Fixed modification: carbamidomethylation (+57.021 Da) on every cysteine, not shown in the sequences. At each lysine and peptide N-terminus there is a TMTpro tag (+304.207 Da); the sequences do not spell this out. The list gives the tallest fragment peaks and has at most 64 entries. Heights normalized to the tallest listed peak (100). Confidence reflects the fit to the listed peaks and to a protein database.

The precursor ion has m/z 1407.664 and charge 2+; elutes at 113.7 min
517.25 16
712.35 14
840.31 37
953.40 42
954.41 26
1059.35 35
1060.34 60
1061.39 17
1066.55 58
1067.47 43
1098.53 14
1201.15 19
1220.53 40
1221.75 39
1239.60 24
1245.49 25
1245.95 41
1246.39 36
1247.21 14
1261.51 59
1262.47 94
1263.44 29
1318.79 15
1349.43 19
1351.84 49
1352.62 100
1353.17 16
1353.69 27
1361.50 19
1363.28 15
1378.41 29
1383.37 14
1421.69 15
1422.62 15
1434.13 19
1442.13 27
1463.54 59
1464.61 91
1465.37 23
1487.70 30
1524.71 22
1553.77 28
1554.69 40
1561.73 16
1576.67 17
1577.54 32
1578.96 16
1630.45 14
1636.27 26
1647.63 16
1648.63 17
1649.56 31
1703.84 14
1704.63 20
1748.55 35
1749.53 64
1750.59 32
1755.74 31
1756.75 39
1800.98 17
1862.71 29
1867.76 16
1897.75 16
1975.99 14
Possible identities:
  EYNELLTAISDSDYYTDDINR (high, 90%)
Calculated monoisotopic mass: 2813.3204 Da | Share of listed intensity explained: 34% | Backbone bonds with an ion: 9 of 20 | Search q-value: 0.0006 | Neutral mass: 2813.313 Da | Residues whose order the peaks leave open: E1-E4, S10-D11, S12-D13, Y14-D17, D18-R21
Interpreted peaks:
517.25: y4
840.31: b4
953.40: b5
954.41: b5 M+1
1059.35: y8
1066.55: b6
1067.47: b6 M+1
1220.53: b8-H2O
1261.51: y10
1351.84: b9
1421.69: b10-NH3
1422.62: b10-NH3 M+1
1463.54: y12
1553.77: b11
1576.67: y13
1647.63: y14
1648.63: y14 M+1
1748.55: y15
1755.74: b13
1756.75: b13 M+1

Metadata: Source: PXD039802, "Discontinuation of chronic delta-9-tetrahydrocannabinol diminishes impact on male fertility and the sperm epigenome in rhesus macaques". Sample from Macaca mulatta. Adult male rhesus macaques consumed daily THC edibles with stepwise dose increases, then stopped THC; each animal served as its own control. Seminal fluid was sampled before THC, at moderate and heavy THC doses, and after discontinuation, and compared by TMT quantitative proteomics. Experimental condition: run type: fraction series; material: seminal fluid; mixed conditions: pre-THC, moderate THC, heavy THC and post-discontinuation samples plus pooled reference. Proteins were proteolysed with trypsin. Spectra were acquired on Orbitrap Fusion. MS2 resolution: low (0.5 m/z tolerance).